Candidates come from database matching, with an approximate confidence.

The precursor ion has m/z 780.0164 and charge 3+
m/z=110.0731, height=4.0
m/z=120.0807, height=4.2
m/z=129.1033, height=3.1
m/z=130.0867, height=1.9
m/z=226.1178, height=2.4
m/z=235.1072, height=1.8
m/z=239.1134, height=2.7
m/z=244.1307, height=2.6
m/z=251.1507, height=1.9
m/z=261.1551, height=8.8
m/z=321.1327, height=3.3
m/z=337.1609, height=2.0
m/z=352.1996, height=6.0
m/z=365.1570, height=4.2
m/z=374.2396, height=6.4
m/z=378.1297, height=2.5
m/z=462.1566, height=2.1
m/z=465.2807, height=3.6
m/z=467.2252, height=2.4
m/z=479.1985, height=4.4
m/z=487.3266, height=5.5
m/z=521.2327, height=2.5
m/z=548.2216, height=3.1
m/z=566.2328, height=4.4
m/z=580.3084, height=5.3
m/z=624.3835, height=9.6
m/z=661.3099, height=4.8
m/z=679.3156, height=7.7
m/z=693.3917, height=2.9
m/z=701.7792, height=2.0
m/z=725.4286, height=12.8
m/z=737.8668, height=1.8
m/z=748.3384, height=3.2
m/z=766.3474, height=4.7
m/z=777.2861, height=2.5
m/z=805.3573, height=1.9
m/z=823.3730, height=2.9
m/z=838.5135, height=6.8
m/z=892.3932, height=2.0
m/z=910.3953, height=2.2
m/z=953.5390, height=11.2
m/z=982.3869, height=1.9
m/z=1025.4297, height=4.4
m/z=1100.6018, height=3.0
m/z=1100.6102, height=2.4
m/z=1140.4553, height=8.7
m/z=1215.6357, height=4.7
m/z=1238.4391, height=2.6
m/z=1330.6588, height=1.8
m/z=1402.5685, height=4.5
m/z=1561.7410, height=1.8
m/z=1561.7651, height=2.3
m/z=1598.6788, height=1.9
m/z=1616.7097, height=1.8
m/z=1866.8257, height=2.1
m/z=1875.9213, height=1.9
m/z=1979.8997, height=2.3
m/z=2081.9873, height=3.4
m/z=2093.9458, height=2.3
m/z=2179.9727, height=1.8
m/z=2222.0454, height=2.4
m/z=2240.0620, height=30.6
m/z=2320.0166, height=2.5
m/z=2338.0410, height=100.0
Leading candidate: S[Phospho]ASHNSLSGSDDFDLTHLLNK 55% or SAS[Phospho]HNSLSGSDDFDLTHLLNK 40%
Measured neutral mass: 2337.027 Da
Marked peaks for the first candidate: 110.0731 immonium H; 120.0807 immonium F; 129.1033 y1-H2O; 130.0867 y1-NH3; 239.1134 int. TH; 244.1307 y2-NH3; 251.1507 int. HL; 261.1551 y2; 352.1996 int. LTH; 365.1570 b4-H3PO4; 374.2396 y3; 378.1297 int. DDF; 465.2807 int. LTHL; 467.2252 int. DLTH; 479.1985 b5-H3PO4; 487.3266 y4; 566.2328 b6-H3PO4; 624.3835 y5; 679.3156 b7-H3PO4; 701.7792 b14-H3PO4^2+; 725.4286 y6; 737.8668 y13^2+; 766.3474 b8-H3PO4; 777.2861 b7; 823.3730 b9-H3PO4; 838.5135 y7; 910.3953 b10-H3PO4; 953.5390 y8; 1025.4297 b11-H3PO4; 1100.6102 y9; 1140.4553 b12-H3PO4; 1215.6357 y10; 1238.4391 b12; 1330.6588 y11; 1561.7410 y14; 1866.8257 b18-H3PO4; 1875.9213 y17; 1979.8997 b19-H3PO4; 2081.9873 y19-H2O; 2093.9458 b20-H3PO4; 2338.0410 parent

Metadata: Experimental condition: organism: Hordeum vulgare; strain: Golden Promise; material: embryo; extract: phosphopeptide enrichment (HAMMOC, titania). Peptides were generated by digestion with trypsin. Data were collected on TripleTOF 5600.